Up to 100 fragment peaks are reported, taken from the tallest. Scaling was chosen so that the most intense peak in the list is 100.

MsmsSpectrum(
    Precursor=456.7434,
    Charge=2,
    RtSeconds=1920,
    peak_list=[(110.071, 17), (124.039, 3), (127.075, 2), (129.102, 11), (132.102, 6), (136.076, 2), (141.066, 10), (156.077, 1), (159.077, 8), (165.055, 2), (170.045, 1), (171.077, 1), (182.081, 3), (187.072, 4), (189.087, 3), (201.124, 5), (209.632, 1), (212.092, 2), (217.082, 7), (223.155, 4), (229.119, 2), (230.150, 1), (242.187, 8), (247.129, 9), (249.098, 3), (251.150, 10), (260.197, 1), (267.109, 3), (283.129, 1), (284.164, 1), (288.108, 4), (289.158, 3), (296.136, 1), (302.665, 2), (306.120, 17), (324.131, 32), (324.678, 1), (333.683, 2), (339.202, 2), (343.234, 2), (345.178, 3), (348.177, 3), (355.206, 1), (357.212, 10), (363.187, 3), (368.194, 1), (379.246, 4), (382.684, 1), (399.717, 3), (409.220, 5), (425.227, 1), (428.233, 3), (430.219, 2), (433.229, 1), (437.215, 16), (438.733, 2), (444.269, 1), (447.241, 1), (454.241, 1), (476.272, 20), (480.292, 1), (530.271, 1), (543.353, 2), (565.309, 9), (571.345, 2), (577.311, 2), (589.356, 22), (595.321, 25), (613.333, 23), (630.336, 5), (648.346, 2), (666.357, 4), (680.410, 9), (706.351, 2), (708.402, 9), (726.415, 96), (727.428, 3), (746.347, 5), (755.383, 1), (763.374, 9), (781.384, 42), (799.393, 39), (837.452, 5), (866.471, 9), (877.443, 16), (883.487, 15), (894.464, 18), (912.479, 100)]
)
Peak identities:
y1: 132.102
y2: 247.129
y3: 348.177
y4: 476.272
y5: 589.356
y6: 726.415
y7^2: 428.233
b2: 187.072
b3: 324.131
b4: 437.215
b5: 565.309
b6: 666.357
b6^2: 333.683
b7: 781.384
y2-18: 229.119
y5-18: 571.345
y6-18: 708.402
y7-18: 837.452
b3-18: 306.120
b6-18: 648.346
b6-18^2: 324.678
b7-18: 763.374
b7-17^2: 382.684
a2: 159.077
a3: 296.136
a4: 409.220
precursor: 912.479
int. TD-28: 189.087
int. TD: 217.082
int. HL-28: 223.155
int. KT: 230.150
int. LK: 242.187
int. EH-18: 249.098
int. HL: 251.150
int. EH: 267.109
int. LKT: 343.234
int. KTD: 345.178
int. HLK: 379.246
int. HLKT: 480.292
Imm-H: 110.071
ID: GEHLKTDL
Probability correct: 99%
Calculated mass: 911.4712 Da; Precursor error: +1.1 ppm; Explained intensity: 66%; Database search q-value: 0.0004; Measured neutral mass: 911.472 Da; Order taken from the database: none

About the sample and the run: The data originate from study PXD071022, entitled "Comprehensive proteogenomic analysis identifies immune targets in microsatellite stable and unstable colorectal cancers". Derived from Homo sapiens. Sample conditions: material: primary tumor tissue (large intestine); clinical group: colorectal adenocarcinoma; extract: HLA class I peptides (W6/32 immunoprecipitation). Protease treatment was omitted before the peptides were measured. Analysis was carried out on Orbitrap Ascend.